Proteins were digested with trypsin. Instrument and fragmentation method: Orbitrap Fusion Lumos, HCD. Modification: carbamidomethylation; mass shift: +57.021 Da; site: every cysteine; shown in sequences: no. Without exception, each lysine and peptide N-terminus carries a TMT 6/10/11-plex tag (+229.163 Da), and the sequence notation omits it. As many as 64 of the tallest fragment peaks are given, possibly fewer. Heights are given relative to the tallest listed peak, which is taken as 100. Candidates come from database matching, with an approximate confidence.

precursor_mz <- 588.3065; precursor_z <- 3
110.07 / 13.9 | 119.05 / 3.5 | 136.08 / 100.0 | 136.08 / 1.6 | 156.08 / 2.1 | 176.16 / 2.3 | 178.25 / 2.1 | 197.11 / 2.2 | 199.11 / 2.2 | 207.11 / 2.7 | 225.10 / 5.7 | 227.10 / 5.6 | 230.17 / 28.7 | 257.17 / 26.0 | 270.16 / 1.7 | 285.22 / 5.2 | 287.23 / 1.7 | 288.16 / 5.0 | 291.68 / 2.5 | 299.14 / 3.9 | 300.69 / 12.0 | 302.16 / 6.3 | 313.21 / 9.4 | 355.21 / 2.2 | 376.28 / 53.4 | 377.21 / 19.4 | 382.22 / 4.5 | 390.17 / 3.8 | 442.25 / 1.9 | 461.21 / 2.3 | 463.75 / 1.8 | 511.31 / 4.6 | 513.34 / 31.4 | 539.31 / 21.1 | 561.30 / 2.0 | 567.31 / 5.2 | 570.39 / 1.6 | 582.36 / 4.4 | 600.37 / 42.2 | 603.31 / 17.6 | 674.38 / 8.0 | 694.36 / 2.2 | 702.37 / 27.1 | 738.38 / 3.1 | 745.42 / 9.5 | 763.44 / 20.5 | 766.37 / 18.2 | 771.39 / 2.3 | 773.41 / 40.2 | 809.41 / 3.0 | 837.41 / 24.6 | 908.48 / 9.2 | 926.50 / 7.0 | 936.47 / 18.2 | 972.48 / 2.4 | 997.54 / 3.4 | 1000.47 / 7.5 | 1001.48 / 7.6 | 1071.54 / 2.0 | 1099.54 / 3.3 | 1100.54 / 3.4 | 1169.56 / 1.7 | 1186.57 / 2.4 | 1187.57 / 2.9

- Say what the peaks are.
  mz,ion
110.07,immonium H
136.08,immonium Y
197.11,int. SH-CO
199.11,int. PE-CO
225.10,int. SH
227.10,int. PE
230.17,intact tag
257.17,y2^2
291.68,y3-H2O^2
300.69,y3^2
376.28,y1
377.21,b1
382.22,y4^2
390.17,int. PEY
461.21,int. PEYA
463.75,y5^2
513.34,y2
539.31,b3-CH4SO
582.36,y3-H2O
600.37,y3
603.31,b3
702.37,b4-CH4SO
738.38,a4
763.44,y4
766.37,b4
773.41,b5-CH4SO
809.41,a5
837.41,b5
926.50,y5
936.47,b6-CH4SO
972.48,a6
997.54,y6
1000.47,b6
1001.48,b6 13C
1099.54,b7-CH4SO
1100.54,b7-CH4SO 13C
1186.57,b8-CH4SO
1187.57,b8-CH4SO 13C

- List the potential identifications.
  M(ox)PEYAYYSHK
Estimated probability: 99%

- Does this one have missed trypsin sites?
  None.

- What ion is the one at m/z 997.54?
  The identity of the m/z 997.54 peak is y6: the last 6 residues (AYYSHK), charge 1+.

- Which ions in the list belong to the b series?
  b1, b3, b4, b5 and b6.